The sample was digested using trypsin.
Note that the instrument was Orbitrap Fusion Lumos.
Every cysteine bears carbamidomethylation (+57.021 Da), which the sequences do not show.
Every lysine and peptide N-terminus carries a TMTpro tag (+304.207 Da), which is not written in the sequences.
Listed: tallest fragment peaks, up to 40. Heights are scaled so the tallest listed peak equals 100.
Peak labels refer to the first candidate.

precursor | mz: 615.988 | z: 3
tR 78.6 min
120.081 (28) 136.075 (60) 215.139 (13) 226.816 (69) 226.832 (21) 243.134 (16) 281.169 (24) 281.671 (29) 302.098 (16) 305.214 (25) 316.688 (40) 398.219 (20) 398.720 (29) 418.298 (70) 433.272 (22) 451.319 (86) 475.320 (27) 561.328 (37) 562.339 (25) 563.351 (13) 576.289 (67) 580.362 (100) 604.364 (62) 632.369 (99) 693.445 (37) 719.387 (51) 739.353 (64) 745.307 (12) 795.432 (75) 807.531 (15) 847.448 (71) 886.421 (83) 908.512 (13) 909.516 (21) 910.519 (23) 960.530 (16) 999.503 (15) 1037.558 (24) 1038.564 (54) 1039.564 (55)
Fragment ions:
- 120.081: F immonium
- 136.075: Y immonium
- 302.098: int GED
- 305.214: whole tag
- 418.298: b1
- 475.320: b2
- 576.289: y4
- 604.364: b3
- 719.387: b4
- 739.353: y5
- 847.448: b5
- 886.421: y6
- 960.530: b6
- 999.503: y7
Candidate: IGEDQLFYCLQR
Estimated probability: 0.99
Close rivals: none
Modifications: only the fixed ones
Chemical formula: C76[13C]7H129N19[15N]2O24S
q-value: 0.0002
Order not fixed by the main ion series: C9-R12
Further peaks fit a co-eluting peptide: QQAYLELIEK (3+), giving y1 451.319, b2 561.328, y2 580.362, b3 632.369, y3 693.445, b4 795.432, b5 908.512, b6 1037.558